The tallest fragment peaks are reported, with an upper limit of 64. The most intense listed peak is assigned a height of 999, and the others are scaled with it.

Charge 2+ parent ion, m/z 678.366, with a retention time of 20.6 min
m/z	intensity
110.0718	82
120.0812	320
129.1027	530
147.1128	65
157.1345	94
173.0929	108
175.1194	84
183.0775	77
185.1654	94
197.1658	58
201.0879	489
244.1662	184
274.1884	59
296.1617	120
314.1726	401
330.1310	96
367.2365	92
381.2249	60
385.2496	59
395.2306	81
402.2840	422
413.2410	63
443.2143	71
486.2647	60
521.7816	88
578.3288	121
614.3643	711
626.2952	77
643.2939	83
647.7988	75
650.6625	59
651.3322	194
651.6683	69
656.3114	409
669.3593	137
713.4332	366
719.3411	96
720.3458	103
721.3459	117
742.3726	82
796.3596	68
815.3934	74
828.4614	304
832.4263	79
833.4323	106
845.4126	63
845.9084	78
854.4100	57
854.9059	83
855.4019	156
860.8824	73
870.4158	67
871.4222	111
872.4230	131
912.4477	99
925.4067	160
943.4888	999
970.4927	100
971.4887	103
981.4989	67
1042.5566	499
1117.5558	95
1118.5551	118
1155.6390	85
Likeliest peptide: EALVDDVPDVRK [99%]
Modifications: none; Molecular formula: C58H98N16O21; Share of listed intensity explained: 57%; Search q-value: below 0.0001; Species: Nitratidesulfovibrio vulgaris
Peak identities:
- 147.1128: y1
- 402.2840: y3
- 614.3643: y5
- 713.4332: y6
- 828.4614: y7
- 943.4888: y8
- 1042.5566: y9
- 521.7816: y9^2+
- 1155.6390: y10
- 578.3288: y10^2+
- 201.0879: b2
- 314.1726: b3
- 413.2410: b4
- 643.2939: b6
- 129.1027: y1-H2O
- 183.0775: b2-H2O
- 296.1617: b3-H2O
- 395.2306: b4-H2O
- 173.0929: a2
- 669.3593: p-H2O^2+
- 330.1310: int. VDD
- 443.2143: int. LVDD

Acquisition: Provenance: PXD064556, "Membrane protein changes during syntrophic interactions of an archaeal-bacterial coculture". The study's record names Nitratidesulfovibrio vulgaris str. Hildenborough and Methanococcus maripaludis S2. Sample details: material: whole cells; medium: CCMA medium, anaerobic, 37 °C; time: stationary phase. Digestion protease: trypsin. The instrument in this experiment was Orbitrap Exploris 480; ions were fragmented by HCD.